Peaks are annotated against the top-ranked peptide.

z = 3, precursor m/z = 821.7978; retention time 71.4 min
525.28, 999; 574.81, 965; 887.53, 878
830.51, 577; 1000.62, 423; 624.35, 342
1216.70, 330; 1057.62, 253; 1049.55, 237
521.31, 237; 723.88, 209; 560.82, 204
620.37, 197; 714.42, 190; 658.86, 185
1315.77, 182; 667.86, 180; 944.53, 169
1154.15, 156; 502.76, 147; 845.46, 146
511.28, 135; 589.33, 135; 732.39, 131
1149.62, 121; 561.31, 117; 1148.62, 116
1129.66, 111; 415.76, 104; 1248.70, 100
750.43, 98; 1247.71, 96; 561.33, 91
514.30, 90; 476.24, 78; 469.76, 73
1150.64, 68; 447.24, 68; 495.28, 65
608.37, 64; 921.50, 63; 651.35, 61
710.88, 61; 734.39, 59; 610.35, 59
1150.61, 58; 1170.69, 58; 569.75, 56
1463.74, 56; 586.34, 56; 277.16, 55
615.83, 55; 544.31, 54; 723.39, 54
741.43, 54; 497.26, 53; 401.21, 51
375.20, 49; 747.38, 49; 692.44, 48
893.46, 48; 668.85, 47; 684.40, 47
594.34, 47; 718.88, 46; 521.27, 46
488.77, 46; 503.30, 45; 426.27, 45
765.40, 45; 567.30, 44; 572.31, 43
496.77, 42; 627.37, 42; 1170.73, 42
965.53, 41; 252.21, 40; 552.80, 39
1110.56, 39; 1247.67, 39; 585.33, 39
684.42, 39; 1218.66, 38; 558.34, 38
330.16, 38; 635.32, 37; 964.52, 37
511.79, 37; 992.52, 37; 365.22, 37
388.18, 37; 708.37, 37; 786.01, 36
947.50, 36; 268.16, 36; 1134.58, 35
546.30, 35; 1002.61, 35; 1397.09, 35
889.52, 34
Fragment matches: 521.31: y4, 620.37: y5 +V, 830.51: y7 +PI, 415.76: y7++, 887.53: y8 +G, 1000.62: y9 +L, 1129.66: y10 +E, 1216.70: y11 +S, 1315.77: y12 +V, 1154.15: y21++, 401.21: b3 +[Carbamidomethyl]-VPF, 514.30: b4 +I, 750.43: b6 +HV, 921.50: b8 +GN, 1049.55: b9 +Q, 525.28: b9++, 1148.62: b10 +V, 574.81: b10++, 1247.67: b11 +V, 624.35: b11++, 667.86: b12++ +S, 732.39: b13++ +E, 615.83: b11-NH3++, 658.86: b12-H2O++, 723.39: b13-H2O++, 375.20: VQF internal, 594.34: PFIHV internal, 1149.62: b10 isotope
Proposed sequence: [Carbamidomethyl]-VPFIHVGNQVVSELGPIVQFVK
Conf.: 85%
Mods: carbamidomethylation on the N-terminus
Theoretical neutral mass: 2462.3686 Da
Precursor mass error: +1.2 ppm
Share of listed intensity explained: 60%
Species: Homo sapiens
Residues the ladder does not order: P2-F3, H5-V6, G7-N8, P16-I17, Q19-K22

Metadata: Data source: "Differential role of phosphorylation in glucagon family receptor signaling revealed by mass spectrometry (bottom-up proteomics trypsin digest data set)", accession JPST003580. This one is from Homo sapiens. Digestion of the proteins employed trypsin.